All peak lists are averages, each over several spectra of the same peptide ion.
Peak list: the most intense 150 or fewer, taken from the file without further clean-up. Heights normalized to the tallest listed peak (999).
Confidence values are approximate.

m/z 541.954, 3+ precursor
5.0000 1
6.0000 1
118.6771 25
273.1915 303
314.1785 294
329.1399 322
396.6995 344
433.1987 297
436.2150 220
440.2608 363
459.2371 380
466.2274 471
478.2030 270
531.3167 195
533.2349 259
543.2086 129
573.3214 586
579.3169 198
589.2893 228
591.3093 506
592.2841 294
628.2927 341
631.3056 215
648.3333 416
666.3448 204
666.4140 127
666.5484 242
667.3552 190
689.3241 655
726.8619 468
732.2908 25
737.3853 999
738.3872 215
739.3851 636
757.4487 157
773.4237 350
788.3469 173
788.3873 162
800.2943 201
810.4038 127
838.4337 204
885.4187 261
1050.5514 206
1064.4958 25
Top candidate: DNVFVNVVASIQYR
ID confidence: 99%
Elemental formula: C73H114N20O22
Calculated mass: 1622.8417 Da
Matched intensity: 30%
Bonds covered: 7 of 13
Fragment assignments:
329.1399 → b_3
466.2274 → y_3
579.3169 → y_4
648.3333 → y_11(2+)
666.3448 → y_5
689.3241 → b_6
737.3853 → y_6
738.3872 → y_6 iso1
788.3873 → b_7

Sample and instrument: Source organism: Zea mays. Ion dissociation was performed by CID.